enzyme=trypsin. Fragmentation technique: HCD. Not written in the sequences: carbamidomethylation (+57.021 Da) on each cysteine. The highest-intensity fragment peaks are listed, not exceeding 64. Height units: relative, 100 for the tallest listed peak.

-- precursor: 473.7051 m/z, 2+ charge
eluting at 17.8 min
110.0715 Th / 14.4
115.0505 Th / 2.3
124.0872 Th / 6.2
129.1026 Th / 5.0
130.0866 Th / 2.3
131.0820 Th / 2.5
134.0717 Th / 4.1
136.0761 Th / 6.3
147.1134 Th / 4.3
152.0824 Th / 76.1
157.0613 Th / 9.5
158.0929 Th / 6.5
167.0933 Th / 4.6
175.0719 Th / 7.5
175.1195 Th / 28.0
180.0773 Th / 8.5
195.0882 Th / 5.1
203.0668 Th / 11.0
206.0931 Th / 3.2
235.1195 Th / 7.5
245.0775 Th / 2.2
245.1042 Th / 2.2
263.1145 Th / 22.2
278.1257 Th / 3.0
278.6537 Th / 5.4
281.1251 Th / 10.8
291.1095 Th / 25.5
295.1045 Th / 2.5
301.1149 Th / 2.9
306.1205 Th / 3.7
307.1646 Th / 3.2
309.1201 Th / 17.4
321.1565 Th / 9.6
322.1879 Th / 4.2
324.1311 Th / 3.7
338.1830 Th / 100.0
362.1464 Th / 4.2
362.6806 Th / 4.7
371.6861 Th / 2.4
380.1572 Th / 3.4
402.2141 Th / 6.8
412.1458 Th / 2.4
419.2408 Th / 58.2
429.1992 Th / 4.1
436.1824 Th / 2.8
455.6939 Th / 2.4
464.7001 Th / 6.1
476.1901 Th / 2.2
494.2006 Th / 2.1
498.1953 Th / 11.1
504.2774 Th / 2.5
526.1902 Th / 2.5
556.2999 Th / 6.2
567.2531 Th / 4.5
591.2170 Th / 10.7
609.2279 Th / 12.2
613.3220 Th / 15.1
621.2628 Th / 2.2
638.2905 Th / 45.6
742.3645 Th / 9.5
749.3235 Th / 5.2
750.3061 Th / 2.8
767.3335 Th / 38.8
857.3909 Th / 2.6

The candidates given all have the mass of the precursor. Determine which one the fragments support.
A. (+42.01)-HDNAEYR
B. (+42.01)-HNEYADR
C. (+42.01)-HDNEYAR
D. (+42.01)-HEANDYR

Final answer: D, (+42.01)-HEANDYR.

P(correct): 99%
Ions assigned: 110.0715 imm. H | 136.0761 imm. Y | 152.0824 a1 | 158.0929 y1-NH3 | 175.1195 y1 | 180.0773 b1 | 281.1251 a2 | 291.1095 b2-H2O | 301.1149 int AND | 309.1201 b2 | 321.1565 y2-NH3 | 338.1830 y2 | 362.1464 b3-H2O | 380.1572 b3 | 436.1824 y3-NH3 | 464.7001 prec-H2O 2+ | 476.1901 b4-H2O | 494.2006 b4 | 567.2531 y4 | 591.2170 b5-H2O | 609.2279 b5 | 621.2628 y5-NH3 | 638.2905 y5 | 749.3235 y6-H2O | 750.3061 y6-NH3 | 767.3335 y6